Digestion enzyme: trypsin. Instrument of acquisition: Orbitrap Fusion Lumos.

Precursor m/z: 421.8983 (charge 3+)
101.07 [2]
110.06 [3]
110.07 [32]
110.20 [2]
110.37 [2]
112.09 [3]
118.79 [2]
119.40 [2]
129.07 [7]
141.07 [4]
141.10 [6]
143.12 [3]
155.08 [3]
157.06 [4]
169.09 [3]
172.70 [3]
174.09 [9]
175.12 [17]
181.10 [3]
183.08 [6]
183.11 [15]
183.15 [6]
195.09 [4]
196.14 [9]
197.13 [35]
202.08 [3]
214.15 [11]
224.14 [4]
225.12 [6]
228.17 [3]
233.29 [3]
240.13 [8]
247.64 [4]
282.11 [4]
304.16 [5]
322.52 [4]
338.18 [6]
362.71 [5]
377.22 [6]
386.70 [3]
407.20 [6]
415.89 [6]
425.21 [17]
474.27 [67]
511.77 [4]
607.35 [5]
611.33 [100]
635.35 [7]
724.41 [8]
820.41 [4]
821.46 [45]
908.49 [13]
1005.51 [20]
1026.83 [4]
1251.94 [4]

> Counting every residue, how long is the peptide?
Number of residues: 11.

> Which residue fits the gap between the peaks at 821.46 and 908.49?
The observed gap, 87.03, agrees with the residue mass of serine (S), 87.03.

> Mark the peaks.
175.12 -> y1, 304.16 -> y2, 474.27 -> y4, 611.33 -> y5, 724.41 -> y6, 362.71 -> y6^2+, 821.46 -> y7, 908.49 -> y8, 511.77 -> y9^2+, 1005.51 -> y9-17, 224.14 -> b2-18, 225.12 -> b2-17, 338.18 -> b3-18, 425.21 -> b4-18, 635.35 -> b6-18, 386.70 -> b7-18^2+, 101.07 -> a1, 214.15 -> a2, 415.89 -> precursor-18^3+, 174.09 -> int. NS-28, 195.09 -> int. HG, 202.08 -> int. NS, 110.07 -> immonium H, 112.09 -> immonium R-17

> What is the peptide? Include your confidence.
QLNSPLHGLER 99%

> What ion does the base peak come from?
m/z 611.33: y5, the last 5 residues (HGLER), charge 1+.

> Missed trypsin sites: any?
No site was missed.

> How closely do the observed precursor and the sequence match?
Error 0.0 ppm vs. calculated m/z 421.8983.